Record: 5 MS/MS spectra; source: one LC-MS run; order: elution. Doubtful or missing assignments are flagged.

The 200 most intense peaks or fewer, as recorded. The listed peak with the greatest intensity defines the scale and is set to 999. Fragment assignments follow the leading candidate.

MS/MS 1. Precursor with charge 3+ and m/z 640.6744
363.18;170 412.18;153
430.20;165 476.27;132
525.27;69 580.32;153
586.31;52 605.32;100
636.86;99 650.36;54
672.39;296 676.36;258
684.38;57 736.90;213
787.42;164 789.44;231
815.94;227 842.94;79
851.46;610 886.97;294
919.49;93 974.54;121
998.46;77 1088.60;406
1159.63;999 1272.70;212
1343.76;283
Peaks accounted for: [(363.18, "y3"), (476.27, "y4"), (580.32, "y10^2"), (605.32, "y5"), (636.86, "y11^2"), (672.39, "y12^2"), (676.36, "y6"), (736.90, "y13^2"), (787.42, "y14^2"), (789.44, "y7"), (815.94, "y15^2"), (842.94, "y16-NH3^2"), (851.46, "y16^2"), (886.97, "y17^2"), (974.54, "y8"), (1088.60, "y9"), (1159.63, "y10"), (1272.70, "y11"), (1343.76, "y12")]
Sequences that fit:
#1 FAAGTEAIANK[Carbamidomethyl]LAELSEK (90%)
Mods: carbamidomethylation on K11
Elemental formula: C84H138N22O29
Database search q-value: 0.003
Observed mass: 1919.001 Da
Stretches of unproven order: S16-K18

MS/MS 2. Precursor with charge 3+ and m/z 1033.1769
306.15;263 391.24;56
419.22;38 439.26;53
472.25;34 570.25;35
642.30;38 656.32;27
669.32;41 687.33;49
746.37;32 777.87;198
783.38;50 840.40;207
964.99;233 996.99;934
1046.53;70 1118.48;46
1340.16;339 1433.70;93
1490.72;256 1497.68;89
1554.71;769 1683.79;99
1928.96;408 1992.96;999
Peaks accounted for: [(306.15, "b3"), (439.26, "PIVE internal"), (777.87, "y13^2"), (783.38, "y6"), (840.40, "y7"), (964.99, "y17-CH4SO^2"), (996.99, "y17^2"), (1046.53, "y18^2"), (1340.16, "y24^2"), (1554.71, "y13"), (1992.96, "y17")]
Sequences that fit:
#1 YAAISQDSGLVPIVEPEIM[Oxidation]LDGEH[Carbamidomethyl]GIDR (30%)
#2 YAAISQDSGLVPIVEPEIM[Oxidation]LDGE[Carbamidomethyl]HGIDR (5%)
#3 something unlisted (65%)
The site of the modification is ambiguous.
Observed mass: 3096.509 Da

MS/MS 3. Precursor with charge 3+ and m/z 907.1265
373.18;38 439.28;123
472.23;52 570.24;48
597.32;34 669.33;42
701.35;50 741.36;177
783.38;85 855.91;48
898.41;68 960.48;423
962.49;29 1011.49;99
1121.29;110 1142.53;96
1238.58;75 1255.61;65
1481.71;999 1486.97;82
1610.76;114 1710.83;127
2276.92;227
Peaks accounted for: [(597.32, "y5"), (701.35, "b7"), (741.36, "y13^2"), (783.38, "y7"), (898.41, "y8"), (960.48, "y17^2"), (1011.49, "y9"), (1142.53, "y10"), (1238.58, "y11-NH3"), (1255.61, "y11"), (1481.71, "y13"), (1610.76, "y14")]
Sequences that fit:
#1 ISQDSGLVPIVEPEIMLDGEHGIDR (90%)
Mods: none
Elemental formula: C117H191N31O41S
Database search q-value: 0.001
Observed mass: 2718.358 Da
Cleavage: one end was not made by the enzyme
Stretches of unproven order: I1-L7, P9-V11, P13-E14, G19-E20, H21-R25

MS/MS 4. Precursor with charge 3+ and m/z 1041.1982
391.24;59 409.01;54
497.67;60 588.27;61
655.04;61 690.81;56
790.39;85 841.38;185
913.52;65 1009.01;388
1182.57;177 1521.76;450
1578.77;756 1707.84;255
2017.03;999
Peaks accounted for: [(841.38, "y7"), (1009.01, "y17^2"), (1182.57, "y10"), (1578.77, "y13"), (1707.84, "y14"), (2017.03, "y17")]
Sequences that fit:
#1 YAAISQDSGLVPIVEPE[Carbamidomethyl]ILLDGEHDIDR (20%)
#2 YAAISQDSGLVPIVE[Carbamidomethyl]PEILLDGEHDIDR (15%)
#3 something unlisted (65%)
The site of the modification is ambiguous.
Observed mass: 3120.573 Da

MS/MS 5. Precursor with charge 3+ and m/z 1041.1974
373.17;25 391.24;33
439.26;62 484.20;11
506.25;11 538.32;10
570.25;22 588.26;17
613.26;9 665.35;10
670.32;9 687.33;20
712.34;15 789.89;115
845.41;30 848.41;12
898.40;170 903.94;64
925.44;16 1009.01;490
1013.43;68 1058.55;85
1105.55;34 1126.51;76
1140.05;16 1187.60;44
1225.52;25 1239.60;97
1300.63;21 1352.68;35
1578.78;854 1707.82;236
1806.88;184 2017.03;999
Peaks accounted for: [(373.17, "DSGL internal"), (439.26, "PIVE internal"), (665.35, "PIVEPE internal"), (712.34, "y5"), (789.89, "y13^2"), (845.41, "y14-H2O^2"), (898.40, "y7"), (903.94, "y15^2"), (1009.01, "y17^2"), (1013.43, "y8"), (1058.55, "y18^2"), (1105.55, "b11"), (1126.51, "y9"), (1239.60, "y10"), (1352.68, "y11"), (1578.78, "y13"), (1707.82, "y14"), (1806.88, "y15"), (2017.03, "y17")]
Sequences that fit:
#1 YAAISQDSGLVPIVEPEILLDGEH[Carbamidomethyl]DIDR (30%)
#2 something unlisted (70%)
Observed mass: 3120.570 Da

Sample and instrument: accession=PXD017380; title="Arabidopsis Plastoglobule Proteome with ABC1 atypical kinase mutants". Taxonomy: Arabidopsis thaliana. The study asks how loss of ABC1 atypical kinases changes the protein composition of chloroplast plastoglobules and thylakoids in Arabidopsis. Wild type and null mutants abc1k1, abc1k3 and abc1k6 were grown on soil, and plastoglobule and thylakoid proteins were separated on two gels (biological replicates). Each lane was cut into gel slices and analysed by label-free LC-MS/MS. Experimental condition: strain: Col-0; time: 2.5 weeks growth; medium: soil, 16 hour photoperiod. The proteins underwent trypsin digestion. Spectra from Q Exactive.